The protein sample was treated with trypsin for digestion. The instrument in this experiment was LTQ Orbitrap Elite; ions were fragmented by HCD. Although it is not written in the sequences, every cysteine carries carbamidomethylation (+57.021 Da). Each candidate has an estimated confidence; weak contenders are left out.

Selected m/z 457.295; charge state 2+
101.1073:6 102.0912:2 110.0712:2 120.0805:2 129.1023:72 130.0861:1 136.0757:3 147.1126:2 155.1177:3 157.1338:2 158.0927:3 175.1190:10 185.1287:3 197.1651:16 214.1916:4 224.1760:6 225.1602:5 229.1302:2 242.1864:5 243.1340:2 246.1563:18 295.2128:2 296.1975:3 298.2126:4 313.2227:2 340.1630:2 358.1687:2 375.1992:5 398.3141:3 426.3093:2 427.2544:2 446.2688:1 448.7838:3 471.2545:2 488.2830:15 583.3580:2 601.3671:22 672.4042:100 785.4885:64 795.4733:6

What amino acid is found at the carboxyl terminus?
It is arginine (R).

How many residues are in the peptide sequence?
It contains 8 residues.

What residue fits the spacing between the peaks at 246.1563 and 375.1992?
With a residue mass of 129.0426, glutamate (E) matches the gap of 129.0429.

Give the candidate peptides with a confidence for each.
KLALLEAR - 99%

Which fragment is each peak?
672.40 is y6; 785.49 is y7; 601.37 is y5; 246.16 is y2; 488.28 is y4; 175.12 is y1; 101.11 is a1; 224.18 is b2-H2O; 225.16 is b2-NH3; 375.20 is y3; 242.19 is b2; 298.21 is int. LAL; 214.19 is a2; 448.78 is prec-NH3(2+); 185.13 is int. LA; 158.09 is y1-NH3; 398.31 is a4; 296.20 is b3-NH3; 229.13 is y2-NH3; 313.22 is b3; 426.31 is b4; 427.25 is int. ALLE; 295.21 is b3-H2O; 583.36 is y5-H2O; 358.17 is y3-NH3; 157.13 is int. LA-CO; 243.13 is int. LE; 471.25 is y4-NH3